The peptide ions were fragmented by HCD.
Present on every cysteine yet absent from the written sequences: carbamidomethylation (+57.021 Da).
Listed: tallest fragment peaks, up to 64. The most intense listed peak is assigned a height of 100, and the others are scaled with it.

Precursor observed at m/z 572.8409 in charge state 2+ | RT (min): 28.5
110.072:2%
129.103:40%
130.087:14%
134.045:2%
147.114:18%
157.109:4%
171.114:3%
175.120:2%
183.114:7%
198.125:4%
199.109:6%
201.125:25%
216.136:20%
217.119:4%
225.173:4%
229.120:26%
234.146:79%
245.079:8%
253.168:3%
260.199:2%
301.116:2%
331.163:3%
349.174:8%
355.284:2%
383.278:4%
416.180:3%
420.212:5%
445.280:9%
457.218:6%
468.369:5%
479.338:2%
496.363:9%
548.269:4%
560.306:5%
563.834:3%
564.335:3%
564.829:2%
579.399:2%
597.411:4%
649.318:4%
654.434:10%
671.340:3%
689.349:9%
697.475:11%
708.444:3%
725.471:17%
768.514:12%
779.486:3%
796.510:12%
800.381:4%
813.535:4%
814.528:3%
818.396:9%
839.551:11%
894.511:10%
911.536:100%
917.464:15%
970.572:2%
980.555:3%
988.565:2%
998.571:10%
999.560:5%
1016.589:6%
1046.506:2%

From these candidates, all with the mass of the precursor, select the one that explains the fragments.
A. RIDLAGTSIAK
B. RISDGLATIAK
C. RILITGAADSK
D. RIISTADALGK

C, which is RILITGAADSK. Count of matched b and y ions: 3 for A, 3 for B, 15 for C and 4 for D.

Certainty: 0.99
Assigned peaks: 129.103 = y(1)-H2O, 130.087 = y(1)-NH3, 147.114 = y(1), 216.136 = y(2)-H2O, 217.119 = y(2)-NH3, 234.146 = y(2), 253.168 = b(2)-NH3, 331.163 = y(3)-H2O, 349.174 = y(3), 355.284 = a(3), 383.278 = b(3), 420.212 = y(4), 468.369 = a(4), 479.338 = b(4)-NH3, 496.363 = b(4), 548.269 = y(6), 563.834 = precursor-H2O 2+, 564.335 = precursor-H2O 2+ M+1, 579.399 = b(5)-H2O, 597.411 = b(5), 649.318 = y(7), 654.434 = b(6), 697.475 = a(7), 708.444 = b(7)-NH3, 725.471 = b(7), 768.514 = a(8), 779.486 = b(8)-NH3, 796.510 = b(8), 894.511 = b(9)-NH3, 911.536 = b(9), 970.572 = a(10), 980.555 = b(10)-H2O, 988.565 = y(10), 998.571 = b(10)